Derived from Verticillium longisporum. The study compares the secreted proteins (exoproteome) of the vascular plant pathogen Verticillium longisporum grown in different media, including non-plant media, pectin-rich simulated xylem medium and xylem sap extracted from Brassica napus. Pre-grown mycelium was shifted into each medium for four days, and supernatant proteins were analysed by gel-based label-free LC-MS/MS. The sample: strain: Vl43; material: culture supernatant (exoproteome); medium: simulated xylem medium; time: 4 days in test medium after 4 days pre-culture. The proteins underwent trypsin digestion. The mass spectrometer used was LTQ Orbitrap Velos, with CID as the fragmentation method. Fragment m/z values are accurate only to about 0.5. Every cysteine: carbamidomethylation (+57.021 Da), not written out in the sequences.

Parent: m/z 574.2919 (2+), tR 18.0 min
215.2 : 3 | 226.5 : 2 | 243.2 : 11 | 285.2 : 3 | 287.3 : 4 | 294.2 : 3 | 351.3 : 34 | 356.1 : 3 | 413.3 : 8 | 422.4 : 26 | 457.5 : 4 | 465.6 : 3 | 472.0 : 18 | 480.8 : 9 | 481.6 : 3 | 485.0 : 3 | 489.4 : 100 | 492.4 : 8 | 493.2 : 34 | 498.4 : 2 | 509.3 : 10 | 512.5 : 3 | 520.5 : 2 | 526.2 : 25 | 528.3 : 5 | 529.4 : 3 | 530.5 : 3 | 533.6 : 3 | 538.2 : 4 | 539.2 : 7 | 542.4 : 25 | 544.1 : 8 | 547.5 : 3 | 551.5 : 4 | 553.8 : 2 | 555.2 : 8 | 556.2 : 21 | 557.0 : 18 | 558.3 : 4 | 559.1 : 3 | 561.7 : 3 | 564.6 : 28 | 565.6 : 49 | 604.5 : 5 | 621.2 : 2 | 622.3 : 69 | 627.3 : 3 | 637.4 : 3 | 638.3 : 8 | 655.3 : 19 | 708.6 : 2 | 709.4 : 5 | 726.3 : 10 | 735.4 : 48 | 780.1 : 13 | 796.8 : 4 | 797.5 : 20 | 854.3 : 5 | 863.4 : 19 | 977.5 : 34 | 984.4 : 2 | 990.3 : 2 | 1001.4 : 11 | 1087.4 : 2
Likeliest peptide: AVNQLEAAGM[+15.9949]K
Confidence in the match: secure, 99%
Alternative assignments: none
Mods: oxidation on M10
Formula: C47H82N14O17S
Monoisotopic mass: 1146.5703 Da
Bonds covered: 9 of 10
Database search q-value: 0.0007
Precursor neutral mass: 1146.569 Da
Termini: one end was not made by the enzyme
Order taken from the database: A1-V2
Peaks accounted for: {"y9++": 489.4, "y6": 622.3, "precursor-H2O++": 565.6, "y7": 735.4, "y5": 493.2, "y9": 977.5, "y3": 351.3, "y4": 422.4, "b5": 526.2, "b8": 797.5, "b6": 655.3, "y8": 863.4, "b10": 1001.4, "b5-NH3": 509.3, "b7": 726.3, "b4": 413.3, "b6-NH3": 638.3, "b7-NH3": 709.4, "b9": 854.3, "y2": 294.2, "b6-H2O": 637.4, "b3": 285.2, "b10-NH3": 984.4}